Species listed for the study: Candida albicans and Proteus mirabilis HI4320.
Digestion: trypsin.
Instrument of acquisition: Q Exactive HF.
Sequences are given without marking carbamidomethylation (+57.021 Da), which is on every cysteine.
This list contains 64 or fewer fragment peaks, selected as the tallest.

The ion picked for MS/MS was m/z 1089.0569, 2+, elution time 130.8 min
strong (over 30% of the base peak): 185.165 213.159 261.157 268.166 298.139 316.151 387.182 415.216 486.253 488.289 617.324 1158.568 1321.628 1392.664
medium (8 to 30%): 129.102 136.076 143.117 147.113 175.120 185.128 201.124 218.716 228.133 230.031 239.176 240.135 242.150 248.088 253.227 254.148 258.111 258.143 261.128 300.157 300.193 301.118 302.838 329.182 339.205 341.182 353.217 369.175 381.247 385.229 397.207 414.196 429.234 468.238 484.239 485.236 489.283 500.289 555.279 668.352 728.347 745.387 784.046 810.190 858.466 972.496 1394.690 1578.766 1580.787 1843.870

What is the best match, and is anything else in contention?
VLSDLASVAYGENLQENINK (98%)

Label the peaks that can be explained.
129.102  y1-H2O
136.076  Y immonium
147.113  y1
185.128  LA internal
185.165  a2
201.124  LS internal
213.159  b2
228.133  NL internal
240.135  ASV-H2O internal
242.150  LQ internal
258.143  ASV internal
261.157  y2
298.139  LSD-H2O internal
300.157  DLA internal
300.193  b3
316.151  LSD internal
329.182  ASVA internal
397.207  b4-H2O
414.196  GENL internal
415.216  b4
429.234  LSDL internal
485.236  ENLQ internal
488.289  y4
617.324  y5
668.352  b7-H2O
728.347  y6-NH3
745.387  y6
858.466  y7
972.496  y8
1158.568  y10
1321.628  y11
1392.664  y12
1578.766  y14